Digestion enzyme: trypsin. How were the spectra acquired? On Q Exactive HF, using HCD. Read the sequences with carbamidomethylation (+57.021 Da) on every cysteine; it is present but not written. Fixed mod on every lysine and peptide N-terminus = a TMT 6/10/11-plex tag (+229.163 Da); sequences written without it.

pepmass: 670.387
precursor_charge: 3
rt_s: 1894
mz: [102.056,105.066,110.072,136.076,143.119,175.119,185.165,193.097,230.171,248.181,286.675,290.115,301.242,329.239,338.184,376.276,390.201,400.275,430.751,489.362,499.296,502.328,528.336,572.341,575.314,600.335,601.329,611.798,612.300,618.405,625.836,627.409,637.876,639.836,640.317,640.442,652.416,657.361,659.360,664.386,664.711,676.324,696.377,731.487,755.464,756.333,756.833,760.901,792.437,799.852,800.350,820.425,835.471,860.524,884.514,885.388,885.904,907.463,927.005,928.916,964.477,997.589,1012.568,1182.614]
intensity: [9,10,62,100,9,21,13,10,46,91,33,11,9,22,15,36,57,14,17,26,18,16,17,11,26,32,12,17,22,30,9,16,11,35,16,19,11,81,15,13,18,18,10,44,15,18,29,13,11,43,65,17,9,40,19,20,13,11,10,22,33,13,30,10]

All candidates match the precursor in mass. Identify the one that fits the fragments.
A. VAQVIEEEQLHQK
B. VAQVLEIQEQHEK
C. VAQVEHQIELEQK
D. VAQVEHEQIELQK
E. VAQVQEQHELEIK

Answer: E, VAQVQEQHELEIK. Matched ions (b and y): 5 for A, 5 for B, 5 for C, 5 for D and 18 for E.

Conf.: almost certain
Peaks accounted for: 102.056 E immonium | 110.072 H immonium | 230.171 cleaved tag | 301.242 a1 | 329.239 b1 | 376.276 y1 | 400.275 b2 | 489.362 y2 | 499.296 y6(2+) | 528.336 b3 | 575.314 b8(2+) | 618.405 y3 | 627.409 b4 | 639.836 b9(2+) | 664.386 precursor-H2O(3+) | 664.711 precursor-NH3(3+) | 696.377 b10(2+) | 731.487 y4 | 755.464 b5 | 760.901 b11(2+) | 860.524 y5 | 884.514 b6 | 997.589 y6 | 1012.568 b7